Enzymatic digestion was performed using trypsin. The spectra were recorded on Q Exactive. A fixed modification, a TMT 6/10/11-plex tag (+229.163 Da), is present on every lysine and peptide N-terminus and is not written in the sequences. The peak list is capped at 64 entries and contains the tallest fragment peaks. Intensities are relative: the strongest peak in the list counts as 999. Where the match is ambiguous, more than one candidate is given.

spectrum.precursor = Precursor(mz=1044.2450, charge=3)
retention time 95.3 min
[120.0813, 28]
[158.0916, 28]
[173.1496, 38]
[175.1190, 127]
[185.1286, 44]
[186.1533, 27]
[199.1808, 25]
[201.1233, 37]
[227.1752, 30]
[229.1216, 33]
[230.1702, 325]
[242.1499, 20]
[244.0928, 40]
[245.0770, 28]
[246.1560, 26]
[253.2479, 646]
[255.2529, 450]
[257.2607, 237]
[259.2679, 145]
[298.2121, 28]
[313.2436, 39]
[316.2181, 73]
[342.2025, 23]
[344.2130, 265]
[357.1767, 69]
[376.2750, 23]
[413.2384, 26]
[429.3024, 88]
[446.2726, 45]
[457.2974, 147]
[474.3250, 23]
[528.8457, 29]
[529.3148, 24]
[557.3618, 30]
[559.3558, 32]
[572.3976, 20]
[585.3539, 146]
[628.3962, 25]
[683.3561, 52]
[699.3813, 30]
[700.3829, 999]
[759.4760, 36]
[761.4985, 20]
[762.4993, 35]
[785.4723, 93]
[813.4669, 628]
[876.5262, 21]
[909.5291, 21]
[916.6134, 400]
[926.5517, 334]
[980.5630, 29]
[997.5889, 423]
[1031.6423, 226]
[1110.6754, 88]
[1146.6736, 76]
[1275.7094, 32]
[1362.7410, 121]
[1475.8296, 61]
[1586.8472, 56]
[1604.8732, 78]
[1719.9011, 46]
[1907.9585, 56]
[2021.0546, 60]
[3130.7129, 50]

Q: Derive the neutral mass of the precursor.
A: First m/z − 1.00728, then × 3: 3129.713 Da.

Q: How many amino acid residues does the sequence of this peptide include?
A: 24 residues long.

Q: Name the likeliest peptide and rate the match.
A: NLQDIIAILGMDELSEDDKLTVAR
Probability: 99%
Other candidates: none

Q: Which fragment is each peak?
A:
m/z 175.12: y(1) +R
m/z 246.16: y(2) +A
m/z 446.27: y(4) +TV
m/z 559.36: y(5) +L
m/z 916.61: y(6) +K
m/z 1031.64: y(7) +D
m/z 1146.67: y(8) +D
m/z 1275.71: y(9) +E
m/z 1362.74: y(10) +S
m/z 1475.83: y(11) +L
m/z 1604.87: y(12) +E
m/z 1719.90: y(13) +D
m/z 1907.96: y(15) +GM
m/z 2021.05: y(16) +L
m/z 344.21: b(1) +N
m/z 457.30: b(2) +L
m/z 585.35: b(3) +Q
m/z 700.38: b(4) +D
m/z 813.47: b(5) +I
m/z 926.55: b(6) +I
m/z 997.59: b(7) +A
m/z 1110.68: b(8) +I
m/z 158.09: y(1)-NH3
m/z 1586.85: y(12)-H2O
m/z 683.36: b(4)-NH3
m/z 909.53: b(6)-NH3
m/z 980.56: b(7)-NH3
m/z 316.22: a(1)
m/z 429.30: a(2)
m/z 557.36: a(3)
m/z 785.47: a(5)
m/z 3130.71: precursor
m/z 185.13: internal IA
m/z 199.18: internal II-CO
m/z 201.12: internal LS
m/z 227.18: internal II
m/z 242.15: internal LQ
m/z 244.09: internal QD
m/z 245.08: internal DE
m/z 298.21: internal IIA
m/z 342.20: internal DII
m/z 357.18: internal LQD
m/z 413.24: internal DIIA
m/z 572.40: internal KLT
m/z 230.17: cleaved tag

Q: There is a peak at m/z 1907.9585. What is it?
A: The identity of the m/z 1907.9585 peak is y(15): the last 15 residues (GMDELSEDDKLTVAR), charge 1+.

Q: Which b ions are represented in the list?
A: b1, b2, b3, b4, b5, b6, b7 and b8.